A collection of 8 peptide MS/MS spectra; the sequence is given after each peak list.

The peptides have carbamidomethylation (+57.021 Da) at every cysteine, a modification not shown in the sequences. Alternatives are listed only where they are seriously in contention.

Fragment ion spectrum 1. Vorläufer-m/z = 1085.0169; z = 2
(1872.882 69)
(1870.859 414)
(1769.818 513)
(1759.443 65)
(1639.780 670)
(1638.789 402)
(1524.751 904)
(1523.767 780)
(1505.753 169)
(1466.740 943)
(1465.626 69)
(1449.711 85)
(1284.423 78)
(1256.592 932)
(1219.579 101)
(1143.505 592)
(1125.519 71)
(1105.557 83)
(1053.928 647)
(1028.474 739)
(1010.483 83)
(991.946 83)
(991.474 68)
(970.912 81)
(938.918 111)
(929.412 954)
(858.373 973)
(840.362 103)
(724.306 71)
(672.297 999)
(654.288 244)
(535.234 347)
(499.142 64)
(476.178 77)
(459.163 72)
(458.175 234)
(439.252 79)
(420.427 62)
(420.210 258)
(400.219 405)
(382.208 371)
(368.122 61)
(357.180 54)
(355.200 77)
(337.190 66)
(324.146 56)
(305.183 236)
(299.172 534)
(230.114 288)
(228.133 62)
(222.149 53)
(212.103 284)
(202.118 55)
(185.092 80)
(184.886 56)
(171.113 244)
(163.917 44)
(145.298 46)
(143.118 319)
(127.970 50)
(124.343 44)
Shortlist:
1) AVQTMDGPILDVAWHDDGTK (prob. 0.99)
Mods: none
Monoisotopic mass: 2168.0208 Da
Explained intensity: 79%
Source protein: mRNA export factor (LOC113494401, A0A7E5VJP8)
Residues whose order the peaks leave open: A1-V2, P8-I9, G18-K20
Annotated peaks: {"672.297": "y6", "858.373": "y7", "929.412": "y8", "1466.740": "y13", "1256.592": "y11", "1523.767": "y14", "1028.474": "y9", "1639.780": "y15 13C", "1143.505": "y10", "299.172": "b3", "1769.818": "y16", "1870.859": "y17", "400.219": "b4", "1638.789": "y15", "382.208": "b4-18", "535.234": "y5", "143.118": "a2", "230.114": "internal QT", "212.103": "internal QT-18", "420.210": "y4", "171.113": "b2", "654.288": "y6-18", "305.183": "y3", "1505.753": "y14-18", "840.362": "y7-18", "1449.711": "y13-17", "439.252": "internal PILD", "476.178": "internal QTMD", "228.133": "internal VQ", "368.122": "internal HDD", "324.146": "internal WH", "202.118": "internal QT-28"}

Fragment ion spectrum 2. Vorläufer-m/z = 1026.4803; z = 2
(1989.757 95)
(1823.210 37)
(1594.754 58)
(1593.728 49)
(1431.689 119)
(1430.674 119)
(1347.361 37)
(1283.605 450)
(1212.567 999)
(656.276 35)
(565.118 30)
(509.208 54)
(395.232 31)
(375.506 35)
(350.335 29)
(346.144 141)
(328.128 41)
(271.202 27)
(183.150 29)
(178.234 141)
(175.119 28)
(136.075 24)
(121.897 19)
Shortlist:
1) IPTM(+15.99)YFAPQSEYFANTR (prob. 0.90)
Mods: oxidation on M4
Monoisotopic mass: 2050.9459 Da
Explained intensity: 79%
Source protein: Sister chromatid cohesion protein PDS5 homolog B-B isoform X1 (LOC113494169, A0A7E5VIK8)
Residues whose order the peaks leave open: I1-M4, P8-T16
Annotated peaks: {"1212.567": "y10", "1283.605": "y11", "346.144": "internal PTM(+15.99)", "1431.689": "y12 13C", "1430.674": "y12", "509.208": "internal PTM(+15.99)Y", "1593.728": "y13", "656.276": "internal PTM(+15.99)YF", "395.232": "b4-64", "183.150": "a2", "175.119": "y1", "136.075": "imm Y"}

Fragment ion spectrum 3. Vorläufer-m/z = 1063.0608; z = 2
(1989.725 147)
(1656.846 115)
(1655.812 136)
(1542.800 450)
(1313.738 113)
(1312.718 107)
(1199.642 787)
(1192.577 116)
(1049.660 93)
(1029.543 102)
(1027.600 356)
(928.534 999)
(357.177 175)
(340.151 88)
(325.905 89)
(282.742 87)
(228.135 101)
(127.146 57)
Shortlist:
1) LNELLDDLGDVPSVAQLASR (prob. 0.90)
Mods: none
Monoisotopic mass: 2124.1063 Da
Explained intensity: 74%
Residues whose order the peaks leave open: L1-N2, G9-D10, P12-R20
Annotated peaks: {"928.534": "y9", "1199.642": "y12", "1542.800": "y15", "1027.600": "y10", "357.177": "b3", "1312.718": "y13", "228.135": "b2", "340.151": "b3-17"}

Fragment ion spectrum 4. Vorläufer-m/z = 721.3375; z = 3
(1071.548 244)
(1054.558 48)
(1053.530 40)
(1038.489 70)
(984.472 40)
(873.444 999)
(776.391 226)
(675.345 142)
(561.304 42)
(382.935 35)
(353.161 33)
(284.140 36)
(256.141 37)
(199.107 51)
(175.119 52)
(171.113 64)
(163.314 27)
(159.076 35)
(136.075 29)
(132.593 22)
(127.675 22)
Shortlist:
1) TGSPWSTASESPTPTNSVAER (prob. 0.90)
Mods: none
Monoisotopic mass: 2160.9924 Da
Explained intensity: 84%
Source protein: RalBP1-associated Eps domain-containing protein 1 (LOC113508968, A0A7E5X5G3)
Residues whose order the peaks leave open: T1-G2, S3-S11, P12-T13, S17-E20
Annotated peaks: {"873.444": "y8", "1071.548": "y10", "776.391": "y7", "675.345": "y6", "171.113": "internal VA", "175.119": "y1", "199.107": "internal PT", "561.304": "y5", "1053.530": "y10-18", "284.140": "internal PW", "159.076": "b2"}

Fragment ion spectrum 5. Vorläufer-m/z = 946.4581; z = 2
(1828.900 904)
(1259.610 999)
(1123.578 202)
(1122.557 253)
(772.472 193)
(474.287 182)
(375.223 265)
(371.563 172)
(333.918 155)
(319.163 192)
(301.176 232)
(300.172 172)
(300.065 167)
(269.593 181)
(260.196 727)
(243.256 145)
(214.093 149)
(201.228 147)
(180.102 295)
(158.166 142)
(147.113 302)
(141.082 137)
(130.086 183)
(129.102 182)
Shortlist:
1) LM(+15.99)DGSIHTGFVEDVDLK (prob. 0.90)
Mods: oxidation on M2
Monoisotopic mass: 1890.9033 Da
Explained intensity: 46%
Residues whose order the peaks leave open: L1-I6, T8-D13
Annotated peaks: {"1259.610": "y11", "260.196": "y2", "147.113": "y1", "375.223": "y3", "1122.557": "y10", "130.086": "y1-17", "474.287": "y4", "129.102": "y1-18"}

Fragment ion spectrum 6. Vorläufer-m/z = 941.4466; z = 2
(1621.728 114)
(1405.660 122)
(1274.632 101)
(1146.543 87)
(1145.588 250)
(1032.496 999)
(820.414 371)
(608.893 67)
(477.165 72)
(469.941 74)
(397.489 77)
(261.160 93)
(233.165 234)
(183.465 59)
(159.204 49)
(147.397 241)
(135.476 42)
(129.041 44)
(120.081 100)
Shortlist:
1) LFTDMELPDAWEMRK (prob. 0.90)
Mods: none
Monoisotopic mass: 1880.8801 Da
Explained intensity: 77%
Residues whose order the peaks leave open: L1-F2, T3-D4, P8-D9, A10-K15
Annotated peaks: {"1032.496": "y8", "820.414": "y6", "1145.588": "y9", "233.165": "a2", "1405.660": "y11", "1621.728": "y13", "1274.632": "y10", "120.081": "imm F", "261.160": "b2", "477.165": "internal TDME"}

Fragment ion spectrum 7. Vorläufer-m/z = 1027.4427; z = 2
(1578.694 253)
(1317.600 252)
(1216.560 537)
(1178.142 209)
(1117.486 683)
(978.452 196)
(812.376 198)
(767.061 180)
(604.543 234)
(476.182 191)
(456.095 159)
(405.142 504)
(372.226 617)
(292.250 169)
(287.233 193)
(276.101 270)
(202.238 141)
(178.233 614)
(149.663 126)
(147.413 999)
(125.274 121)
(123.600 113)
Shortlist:
1) M(+15.99)QEANFTVSSMHGDMPQK (prob. 0.90)
Mods: oxidation on M1
Monoisotopic mass: 2052.8703 Da
Explained intensity: 50%
Residues whose order the peaks leave open: M1-Q2, N5-F6, S9-M11, H12-M15, P16-K18
Annotated peaks: {"1117.486": "y10", "372.226": "y3", "1216.560": "y11", "405.142": "b3", "276.101": "b2", "1578.694": "y14", "1317.600": "y12", "812.376": "y7", "476.182": "b4"}

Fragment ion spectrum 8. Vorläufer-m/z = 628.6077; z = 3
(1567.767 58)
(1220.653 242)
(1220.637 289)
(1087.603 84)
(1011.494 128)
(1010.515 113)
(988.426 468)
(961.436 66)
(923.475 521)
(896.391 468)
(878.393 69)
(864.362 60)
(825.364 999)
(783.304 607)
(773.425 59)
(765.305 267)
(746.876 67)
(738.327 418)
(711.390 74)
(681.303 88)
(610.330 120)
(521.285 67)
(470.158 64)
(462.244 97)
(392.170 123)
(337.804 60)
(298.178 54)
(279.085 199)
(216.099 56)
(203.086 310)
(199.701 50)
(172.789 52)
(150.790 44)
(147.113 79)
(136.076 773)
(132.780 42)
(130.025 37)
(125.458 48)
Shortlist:
1) EALHGCDIYSGCCTLK (prob. 0.90)
Mods: only the fixed ones
Monoisotopic mass: 1882.8012 Da
Explained intensity: 58%
Residues whose order the peaks leave open: E1-D7, C13-L15
Annotated peaks: {"825.364": "y7", "136.076": "imm Y", "783.304": "b7", "896.391": "b8", "988.426": "y8", "738.327": "y6", "765.305": "b7-18", "681.303": "y5", "147.113": "y1", "878.393": "b8-18", "521.285": "y4"}

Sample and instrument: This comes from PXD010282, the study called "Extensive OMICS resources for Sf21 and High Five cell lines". The study covers Spodoptera frugiperda and Trichoplusia ni. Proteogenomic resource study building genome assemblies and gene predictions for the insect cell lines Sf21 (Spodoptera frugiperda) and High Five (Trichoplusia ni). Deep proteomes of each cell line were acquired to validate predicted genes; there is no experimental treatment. Peptides were generated by digestion with trypsin. Processing: isotope clusters collapsed and converted to charge 1; other peaks left as measured.